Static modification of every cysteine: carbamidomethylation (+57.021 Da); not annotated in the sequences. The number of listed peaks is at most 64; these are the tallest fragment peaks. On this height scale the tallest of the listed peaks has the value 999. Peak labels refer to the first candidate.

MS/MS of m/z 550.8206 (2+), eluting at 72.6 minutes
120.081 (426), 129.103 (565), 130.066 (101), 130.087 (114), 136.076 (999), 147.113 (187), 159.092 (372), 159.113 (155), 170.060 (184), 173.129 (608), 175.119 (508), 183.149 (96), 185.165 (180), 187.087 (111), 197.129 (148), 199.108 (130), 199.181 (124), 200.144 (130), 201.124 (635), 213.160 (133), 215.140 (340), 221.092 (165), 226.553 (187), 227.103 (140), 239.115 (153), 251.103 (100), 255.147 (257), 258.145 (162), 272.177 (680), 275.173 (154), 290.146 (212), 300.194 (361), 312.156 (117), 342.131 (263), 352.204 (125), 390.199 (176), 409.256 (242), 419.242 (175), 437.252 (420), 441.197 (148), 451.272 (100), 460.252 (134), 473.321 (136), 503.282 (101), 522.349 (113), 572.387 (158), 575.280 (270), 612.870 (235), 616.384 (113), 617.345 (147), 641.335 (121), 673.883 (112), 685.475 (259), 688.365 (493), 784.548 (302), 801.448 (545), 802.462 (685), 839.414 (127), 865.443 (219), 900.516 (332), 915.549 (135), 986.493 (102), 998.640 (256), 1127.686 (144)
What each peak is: 175.119 [y1], 460.252 [y4], 575.280 [y5], 688.365 [y6], 801.448 [y7], 900.516 [y8], 201.124 [b2], 300.194 [b3], 173.129 [a2]
Putative peptide: SLVLLDEVGR - 99%
Modifications: none
Calculated monoisotopic mass: 1099.6237 Da
Mass error: +2.7 ppm
Intensity explained: 25%
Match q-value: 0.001
Species: Fervidobacterium pennivorans
Order taken from the database: S1-L2, E7-G9
Further peaks fit a co-eluting peptide: ELSVPEDVVIVGIKR (3+), giving 473.321 [y4], 572.387 [y5], 685.475 [y6], 784.548 [y7], 998.640 [y9], 1127.686 [y10]

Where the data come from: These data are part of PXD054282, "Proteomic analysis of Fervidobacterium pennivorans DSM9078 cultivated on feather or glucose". Sample from Fervidobacterium pennivorans DSM 9078. Sample details: strain: DSM 9078; genome: CP003260. Digested with trypsin. MS used: Orbitrap Exploris 480.